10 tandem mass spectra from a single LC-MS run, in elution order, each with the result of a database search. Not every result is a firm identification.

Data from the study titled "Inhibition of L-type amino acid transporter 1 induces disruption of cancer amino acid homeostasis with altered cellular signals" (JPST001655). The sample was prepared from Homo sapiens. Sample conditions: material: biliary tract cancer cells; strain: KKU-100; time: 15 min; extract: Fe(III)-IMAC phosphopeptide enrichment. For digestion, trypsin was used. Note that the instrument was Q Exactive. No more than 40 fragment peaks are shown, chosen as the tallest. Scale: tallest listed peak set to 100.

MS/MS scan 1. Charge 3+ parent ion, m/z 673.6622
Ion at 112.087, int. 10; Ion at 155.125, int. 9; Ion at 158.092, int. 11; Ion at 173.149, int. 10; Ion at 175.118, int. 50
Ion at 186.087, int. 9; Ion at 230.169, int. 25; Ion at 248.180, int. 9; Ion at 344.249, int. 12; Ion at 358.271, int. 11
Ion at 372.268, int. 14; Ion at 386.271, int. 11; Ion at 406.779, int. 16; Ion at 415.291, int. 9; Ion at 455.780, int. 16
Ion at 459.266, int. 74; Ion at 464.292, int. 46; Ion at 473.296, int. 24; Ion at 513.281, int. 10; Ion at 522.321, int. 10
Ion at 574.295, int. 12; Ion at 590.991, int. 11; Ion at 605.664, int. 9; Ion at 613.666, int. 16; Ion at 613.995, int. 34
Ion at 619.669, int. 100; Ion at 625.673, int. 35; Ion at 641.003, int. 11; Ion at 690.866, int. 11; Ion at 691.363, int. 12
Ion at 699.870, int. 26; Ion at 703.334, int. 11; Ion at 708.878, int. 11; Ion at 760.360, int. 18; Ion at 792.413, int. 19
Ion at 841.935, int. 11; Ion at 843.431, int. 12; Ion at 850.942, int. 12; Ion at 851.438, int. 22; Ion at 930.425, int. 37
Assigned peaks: y1 = 175.118, y4 = 459.266, y5 = 574.295, y6 = 703.334, b1 = 386.271, b2 2+ = 372.268, b4 2+ = 513.281, y1-NH3 = 158.092, y9-CH4SO = 930.425, b3-H3PO4 2+ = 406.779, b4-H3PO4 2+ = 464.292, parent-H3PO4 3+ = 641.003, R-NH3 immonium = 112.087, whole tag = 230.169
Putative peptide: (+229.16)-RK(+229.16)S(+79.97)DGSM(+15.99)EDANVR
Match confidence: 0.98
Formula: C72[13C]8H138N23[15N]2O31PS
Theoretical neutral mass: 2017.9658 Da
Intensity explained: 41%
Observed mass: 2017.965 Da

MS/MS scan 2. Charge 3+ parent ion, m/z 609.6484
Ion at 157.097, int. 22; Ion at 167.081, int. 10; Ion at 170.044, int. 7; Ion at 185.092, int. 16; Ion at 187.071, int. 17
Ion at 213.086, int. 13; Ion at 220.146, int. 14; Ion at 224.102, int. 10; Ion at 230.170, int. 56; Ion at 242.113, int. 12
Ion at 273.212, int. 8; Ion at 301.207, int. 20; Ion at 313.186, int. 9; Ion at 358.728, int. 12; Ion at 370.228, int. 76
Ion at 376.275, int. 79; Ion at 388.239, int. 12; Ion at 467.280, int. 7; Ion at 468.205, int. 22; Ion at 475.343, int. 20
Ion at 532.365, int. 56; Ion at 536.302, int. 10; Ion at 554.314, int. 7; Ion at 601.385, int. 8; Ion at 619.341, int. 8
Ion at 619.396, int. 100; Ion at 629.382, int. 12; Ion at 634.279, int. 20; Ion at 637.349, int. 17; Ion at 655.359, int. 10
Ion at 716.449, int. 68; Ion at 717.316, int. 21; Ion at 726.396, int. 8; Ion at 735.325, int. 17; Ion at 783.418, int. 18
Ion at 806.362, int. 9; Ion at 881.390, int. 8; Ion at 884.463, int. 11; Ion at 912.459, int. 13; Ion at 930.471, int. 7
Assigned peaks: y1 = 376.275, y2 = 475.343, y3 = 532.365, y4 = 619.396, y5 = 716.449, y5 2+ = 358.728, b1 = 301.207, b2 = 468.205, b7 = 881.390, y4-H2O = 601.385, b2-H3PO4 = 370.228, b3-H3PO4 = 467.280, b4-H3PO4 = 554.314, b4-H2O = 634.279, b5-H3PO4 = 655.359, b5-H2O = 735.325, b6-H3PO4 = 726.396, b6-H2O = 806.362, b7-H3PO4 = 783.418, b8-H3PO4 = 912.459, a1 = 273.212, int GV = 157.097, int PS-H2O = 167.081, int PS = 185.092, int GE = 187.071, int PSG-H2O = 224.102, int PSG = 242.113, whole tag = 230.170
Putative peptide: (+229.16)-AS(+79.97)PSTAGETPSGVK(+229.16)
Match confidence: 0.99
Formula: C69[13C]8H130N17[15N]2O29P
Theoretical neutral mass: 1825.9229 Da
Intensity explained: 84%
Observed mass: 1825.923 Da

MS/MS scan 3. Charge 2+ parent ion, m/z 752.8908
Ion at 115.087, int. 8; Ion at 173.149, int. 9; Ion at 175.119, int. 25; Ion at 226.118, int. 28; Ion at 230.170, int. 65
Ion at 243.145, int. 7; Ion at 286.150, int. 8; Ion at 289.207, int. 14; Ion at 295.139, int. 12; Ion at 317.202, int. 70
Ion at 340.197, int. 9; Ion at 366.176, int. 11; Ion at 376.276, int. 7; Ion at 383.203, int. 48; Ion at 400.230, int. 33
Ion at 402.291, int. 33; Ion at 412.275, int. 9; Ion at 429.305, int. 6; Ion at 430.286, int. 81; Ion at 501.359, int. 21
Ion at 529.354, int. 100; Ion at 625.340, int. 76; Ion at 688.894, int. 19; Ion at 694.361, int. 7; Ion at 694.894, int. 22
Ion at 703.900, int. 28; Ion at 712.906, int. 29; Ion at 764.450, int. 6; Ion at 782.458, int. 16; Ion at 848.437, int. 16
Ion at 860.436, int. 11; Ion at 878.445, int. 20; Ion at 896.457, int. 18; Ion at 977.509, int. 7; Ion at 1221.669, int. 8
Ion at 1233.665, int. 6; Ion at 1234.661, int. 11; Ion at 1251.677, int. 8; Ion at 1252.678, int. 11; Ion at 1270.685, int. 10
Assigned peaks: y1 = 175.119, y3 = 400.230, y5 = 625.340, b1 = 317.202, b2 = 430.286, b3 = 529.354, y2-NH3 = 286.150, y3-NH3 = 383.203, y6-H3PO4 = 694.361, y8-H3PO4 = 878.445, b2-H2O = 412.275, b6-H3PO4 = 782.458, a1 = 289.207, a2 = 402.291, a3 = 501.359, parent-H3PO4 2+ = 703.900, int PQ = 226.118, whole tag = 230.170
Putative peptide: (+229.16)-SIVPSS(+79.97)PQPQR
Match confidence: 0.95
Formula: C59[13C]4H107N17[15N]O22P
Theoretical neutral mass: 1503.7649 Da
Intensity explained: 73%
Observed mass: 1503.767 Da

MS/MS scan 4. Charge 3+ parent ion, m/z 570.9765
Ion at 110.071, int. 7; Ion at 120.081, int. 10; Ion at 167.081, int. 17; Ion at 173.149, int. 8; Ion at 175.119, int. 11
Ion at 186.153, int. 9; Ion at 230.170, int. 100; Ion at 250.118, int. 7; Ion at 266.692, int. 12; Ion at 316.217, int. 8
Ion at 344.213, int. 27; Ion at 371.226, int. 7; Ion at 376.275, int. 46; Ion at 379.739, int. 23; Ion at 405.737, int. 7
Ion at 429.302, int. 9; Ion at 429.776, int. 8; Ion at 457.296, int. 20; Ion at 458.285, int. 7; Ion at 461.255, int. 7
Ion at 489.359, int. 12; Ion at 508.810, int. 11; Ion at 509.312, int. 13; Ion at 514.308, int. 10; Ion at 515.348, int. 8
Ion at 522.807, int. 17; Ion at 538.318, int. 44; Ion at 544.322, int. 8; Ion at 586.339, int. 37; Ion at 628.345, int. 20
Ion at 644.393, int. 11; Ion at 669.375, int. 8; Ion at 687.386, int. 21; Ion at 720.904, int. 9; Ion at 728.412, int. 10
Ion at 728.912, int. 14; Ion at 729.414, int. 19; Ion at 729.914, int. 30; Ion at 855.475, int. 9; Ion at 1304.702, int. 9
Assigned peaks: y1 = 376.275, y2 2+ = 266.692, y4 2+ = 379.739, b1 = 344.213, b2 = 457.296, b3 = 586.339, b4 = 687.386, y2-NH3 = 515.348, y3-NH3 = 644.393, y4-NH3 2+ = 371.226, y7-H3PO4 2+ = 514.308, b4-H2O = 669.375, b6-H3PO4 = 855.475, a1 = 316.217, a2 = 429.302, parent-H3PO4 3+ = 538.318, whole tag = 230.170
Putative peptide: (+229.16)-NLETVS(+79.97)PERK(+229.16)
Match confidence: 0.99
Formula: C65[13C]8H126N17[15N]2O25P
Theoretical neutral mass: 1709.9119 Da
Intensity explained: 60%
Observed mass: 1709.908 Da

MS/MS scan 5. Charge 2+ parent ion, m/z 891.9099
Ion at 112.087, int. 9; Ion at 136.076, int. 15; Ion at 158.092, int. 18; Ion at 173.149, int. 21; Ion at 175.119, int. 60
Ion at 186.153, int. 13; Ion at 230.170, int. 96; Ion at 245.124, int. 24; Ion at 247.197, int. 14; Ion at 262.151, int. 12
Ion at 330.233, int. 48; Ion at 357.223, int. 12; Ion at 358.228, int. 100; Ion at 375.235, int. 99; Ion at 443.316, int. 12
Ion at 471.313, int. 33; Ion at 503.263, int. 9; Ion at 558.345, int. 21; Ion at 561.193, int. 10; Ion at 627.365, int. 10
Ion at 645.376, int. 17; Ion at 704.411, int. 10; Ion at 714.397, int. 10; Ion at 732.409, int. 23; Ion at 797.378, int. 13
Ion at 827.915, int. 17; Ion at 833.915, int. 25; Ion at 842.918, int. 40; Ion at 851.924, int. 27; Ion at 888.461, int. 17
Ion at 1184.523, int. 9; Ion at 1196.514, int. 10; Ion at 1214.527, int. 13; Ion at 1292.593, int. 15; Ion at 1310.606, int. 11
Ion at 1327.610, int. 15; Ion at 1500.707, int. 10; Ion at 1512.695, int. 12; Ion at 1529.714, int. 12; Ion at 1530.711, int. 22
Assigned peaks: y1 = 175.119, y2 = 262.151, y3 = 375.235, y7 = 797.378, b1 = 358.228, b2 = 471.313, b3 = 558.345, b4 = 645.376, b5 = 732.409, y1-NH3 = 158.092, y2-NH3 = 245.124, y3-H2O = 357.223, y12-H3PO4 = 1214.527, y13-H3PO4 = 1327.610, b4-H2O = 627.365, b5-H2O = 714.397, b7-H3PO4 = 888.461, b11-H3PO4 = 1310.606, a1 = 330.233, a2 = 443.316, a5 = 704.411, parent-H3PO4 2+ = 842.918, R-NH3 immonium = 112.087, Y immonium = 136.076, whole tag = 230.170
Putative peptide: (+229.16)-QLSSSSS(+79.97)YSGDISR
Match confidence: 0.65
Other contenders: (+229.16)-QLSSSS(+79.97)SYSGDISR - 0.30
Observed mass: 1781.805 Da

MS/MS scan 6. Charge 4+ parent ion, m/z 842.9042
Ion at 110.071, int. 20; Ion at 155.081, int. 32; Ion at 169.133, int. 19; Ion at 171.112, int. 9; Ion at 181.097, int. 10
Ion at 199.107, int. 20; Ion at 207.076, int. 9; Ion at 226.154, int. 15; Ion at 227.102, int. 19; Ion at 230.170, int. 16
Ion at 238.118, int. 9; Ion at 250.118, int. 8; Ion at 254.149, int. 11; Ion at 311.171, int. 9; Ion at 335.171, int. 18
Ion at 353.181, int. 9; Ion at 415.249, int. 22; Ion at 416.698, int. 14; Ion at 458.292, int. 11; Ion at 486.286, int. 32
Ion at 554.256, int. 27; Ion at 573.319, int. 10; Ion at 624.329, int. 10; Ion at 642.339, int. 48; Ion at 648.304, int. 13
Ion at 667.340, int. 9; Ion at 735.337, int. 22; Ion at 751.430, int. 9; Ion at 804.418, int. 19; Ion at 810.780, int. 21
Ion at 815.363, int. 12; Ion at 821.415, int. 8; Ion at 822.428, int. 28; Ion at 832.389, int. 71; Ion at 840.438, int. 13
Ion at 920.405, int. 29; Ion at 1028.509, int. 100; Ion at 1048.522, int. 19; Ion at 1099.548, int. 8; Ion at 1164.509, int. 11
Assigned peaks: y7 = 648.304, y8 = 735.337, y9 = 832.389, y9 2+ = 416.698, y11 = 1028.509, y12 = 1099.548, b2 = 415.249, b3 = 486.286, b4 = 573.319, b9 = 1164.509, y9-NH3 = 815.363, b5-H3PO4 = 642.339, b7-H3PO4 = 840.438, b7-H2O = 920.405, a3 = 458.292, int PG = 155.081, int PT-CO = 171.112, int PT-H2O = 181.097, int PT = 199.107, int PE = 227.102, int PGV = 254.149, int PGVG = 311.171, int PGPT = 353.181, whole tag = 230.170
Putative peptide: (+229.16)-GQASS(+79.97)PTPEPGVGAGDLPGPTSAPVPSGSQSGGR
Match confidence: 0.85
Formula: C135[13C]4H224N40[15N]O54P
Theoretical neutral mass: 3367.5884 Da
Intensity explained: 69%
Observed mass: 3367.588 Da

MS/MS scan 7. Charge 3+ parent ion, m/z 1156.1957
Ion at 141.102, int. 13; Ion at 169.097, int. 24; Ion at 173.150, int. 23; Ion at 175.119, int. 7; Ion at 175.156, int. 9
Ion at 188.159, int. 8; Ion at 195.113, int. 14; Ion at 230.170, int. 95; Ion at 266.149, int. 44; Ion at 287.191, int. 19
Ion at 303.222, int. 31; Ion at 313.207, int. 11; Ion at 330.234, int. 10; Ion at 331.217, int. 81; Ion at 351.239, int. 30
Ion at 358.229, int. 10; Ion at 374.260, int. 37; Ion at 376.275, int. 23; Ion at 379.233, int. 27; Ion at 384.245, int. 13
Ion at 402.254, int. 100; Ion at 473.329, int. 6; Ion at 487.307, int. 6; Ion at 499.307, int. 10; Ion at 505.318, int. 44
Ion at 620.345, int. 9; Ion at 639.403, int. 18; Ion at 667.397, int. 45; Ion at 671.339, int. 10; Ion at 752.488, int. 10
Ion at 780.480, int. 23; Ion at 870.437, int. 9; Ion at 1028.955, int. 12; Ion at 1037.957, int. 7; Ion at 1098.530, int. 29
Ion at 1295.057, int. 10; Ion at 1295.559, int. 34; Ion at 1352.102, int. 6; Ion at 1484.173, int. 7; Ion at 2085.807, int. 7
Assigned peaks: y1 = 376.275, y2 = 505.318, y3 = 620.345, y5 = 870.437, y7 = 1098.530, y9 2+ = 671.339, b1 = 331.217, b2 = 402.254, b3 = 499.307, b5 = 667.397, b6 = 780.480, y2-H2O = 487.307, y20-H3PO4 2+ = 1295.057, y24-H3PO4 2+ = 1484.173, b2-H2O = 384.245, a1 = 303.222, a2 = 374.260, a5 = 639.403, a6 = 752.488, int AP-CO = 141.102, int AP = 169.097, int PP = 195.113, int APP = 266.149, int PPAL = 379.233, whole tag = 230.170
Putative peptide: (+229.16)-TAPPALPT(+79.97)GYDSEEEEESRPMSYDEK(+229.16)
Match confidence: 0.55
Other contenders: (+229.16)-TAPPALPTGYDS(+79.97)EEEEESRPMSYDEK(+229.16) - 0.20; (+229.16)-TAPPALPTGYDSEEEEES(+79.97)RPMSYDEK(+229.16) - 0.10
Observed mass: 3465.565 Da

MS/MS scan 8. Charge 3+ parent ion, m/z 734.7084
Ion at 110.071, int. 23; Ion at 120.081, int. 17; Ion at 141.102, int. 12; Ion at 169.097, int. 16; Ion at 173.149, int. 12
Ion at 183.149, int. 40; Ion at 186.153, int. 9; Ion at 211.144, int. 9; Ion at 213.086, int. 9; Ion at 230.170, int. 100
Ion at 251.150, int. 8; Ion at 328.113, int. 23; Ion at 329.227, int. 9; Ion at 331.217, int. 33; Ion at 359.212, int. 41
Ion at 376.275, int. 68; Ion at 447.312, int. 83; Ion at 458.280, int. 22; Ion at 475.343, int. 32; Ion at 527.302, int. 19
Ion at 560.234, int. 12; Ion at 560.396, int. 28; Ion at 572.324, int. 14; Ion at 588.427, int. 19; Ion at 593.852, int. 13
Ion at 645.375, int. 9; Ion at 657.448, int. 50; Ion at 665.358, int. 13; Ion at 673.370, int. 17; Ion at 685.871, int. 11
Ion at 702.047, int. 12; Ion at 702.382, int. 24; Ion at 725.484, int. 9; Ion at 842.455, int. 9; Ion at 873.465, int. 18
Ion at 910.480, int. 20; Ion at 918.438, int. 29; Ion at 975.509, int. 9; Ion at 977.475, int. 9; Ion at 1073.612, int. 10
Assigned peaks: y1 = 376.275, b1 = 359.212, b3 = 527.302, b6 = 918.438, y7-H3PO4 = 1073.612, y8-H3PO4 2+ = 593.852, y13-H3PO4 2+ = 873.465, parent-H3PO4 3+ = 702.047, int PAFED = 560.234, F immonium = 120.081, whole tag = 230.170, parent-H3PO4 3+ 13C = 702.382
Putative peptide: (+229.16)-EPAFEDITLES(+79.97)ERK(+229.16)
Match confidence: 0.75
Other contenders: (+229.16)-EPAFEDIT(+79.97)LESERK(+229.16) - 0.15
Observed mass: 2201.103 Da

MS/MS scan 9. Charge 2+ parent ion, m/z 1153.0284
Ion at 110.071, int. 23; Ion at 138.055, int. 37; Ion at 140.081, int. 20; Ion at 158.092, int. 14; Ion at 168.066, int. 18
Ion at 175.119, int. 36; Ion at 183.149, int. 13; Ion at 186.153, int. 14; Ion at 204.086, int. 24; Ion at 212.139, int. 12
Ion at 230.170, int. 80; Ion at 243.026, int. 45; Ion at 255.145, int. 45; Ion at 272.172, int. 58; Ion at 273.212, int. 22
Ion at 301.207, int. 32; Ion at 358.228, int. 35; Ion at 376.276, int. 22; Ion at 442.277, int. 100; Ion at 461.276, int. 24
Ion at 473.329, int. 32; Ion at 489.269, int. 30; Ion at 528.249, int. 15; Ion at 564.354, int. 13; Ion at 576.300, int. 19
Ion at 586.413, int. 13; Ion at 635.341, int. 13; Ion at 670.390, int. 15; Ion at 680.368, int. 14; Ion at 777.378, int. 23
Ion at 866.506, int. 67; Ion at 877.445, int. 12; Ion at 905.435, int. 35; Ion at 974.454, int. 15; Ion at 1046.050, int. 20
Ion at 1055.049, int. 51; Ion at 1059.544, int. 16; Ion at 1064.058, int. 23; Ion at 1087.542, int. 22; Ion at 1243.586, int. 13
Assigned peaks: y1 = 175.119, y2 = 272.172, y4 = 442.277, y6 = 670.390, y8 = 866.506, b1 = 301.207, b2 = 358.228, b3 = 489.269, b4 = 576.300, b6 = 777.378, b7 = 905.435, y1-NH3 = 158.092, y2-NH3 = 255.145, b8-H3PO4 = 974.454, b9-H3PO4 = 1087.542, a1 = 273.212, a3 = 461.276, a7 = 877.445, whole tag = 230.170
Putative peptide: (+229.16)-AGMSSNQS(+79.97)ISS(+79.97)PVLDAVPR
Match confidence: 0.65
Other contenders: (+229.16)-AGMSSNQSIS(+79.97)S(+79.97)PVLDAVPR - 0.25; (+229.16)-AGMSSNQS(+79.97)IS(+79.97)SPVLDAVPR - 0.10
Observed mass: 2304.042 Da

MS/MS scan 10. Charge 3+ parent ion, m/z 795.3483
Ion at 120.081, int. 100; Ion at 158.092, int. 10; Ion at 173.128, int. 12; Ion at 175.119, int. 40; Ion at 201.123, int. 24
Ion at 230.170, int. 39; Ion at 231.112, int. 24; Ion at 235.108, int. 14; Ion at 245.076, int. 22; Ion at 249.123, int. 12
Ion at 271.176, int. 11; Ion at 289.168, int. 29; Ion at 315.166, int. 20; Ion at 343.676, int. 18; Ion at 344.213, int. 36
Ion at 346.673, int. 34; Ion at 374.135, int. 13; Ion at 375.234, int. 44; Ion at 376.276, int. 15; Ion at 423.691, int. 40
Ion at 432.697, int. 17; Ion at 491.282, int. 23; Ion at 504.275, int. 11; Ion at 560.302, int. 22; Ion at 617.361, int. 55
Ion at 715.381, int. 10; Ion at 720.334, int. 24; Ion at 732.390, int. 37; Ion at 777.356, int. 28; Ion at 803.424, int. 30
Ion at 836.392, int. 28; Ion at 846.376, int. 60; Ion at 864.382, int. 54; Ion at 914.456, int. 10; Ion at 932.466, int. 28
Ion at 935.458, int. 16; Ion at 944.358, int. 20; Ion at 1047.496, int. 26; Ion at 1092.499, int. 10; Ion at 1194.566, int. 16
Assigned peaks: y1 = 175.119, y3 = 375.234, y4 = 504.275, y5 = 617.361, y6 = 732.390, y7 = 803.424, y8 = 932.466, y9 = 1047.496, y10 = 1194.566, b1 = 344.213, b2 = 491.282, y1-NH3 = 158.092, y2-NH3 = 271.176, y8-H2O = 914.456, b3-H3PO4 = 560.302, b4-H3PO4 = 720.334, b5-H3PO4 = 777.356, b6-H3PO4 = 864.382, b6-H2O = 944.358, b8-H3PO4 = 1092.499, int SL-CO = 173.128, int SL = 201.123, int DE = 245.076, F immonium = 120.081, whole tag = 230.170
Putative peptide: (+229.16)-NFS(+79.97)C(+57.02)GSVEFDEADLESLR
Match confidence: 0.99
Formula: C95[13C]4H152N24[15N]O39PS
Theoretical neutral mass: 2383.0242 Da
Intensity explained: 68%
Observed mass: 2383.023 Da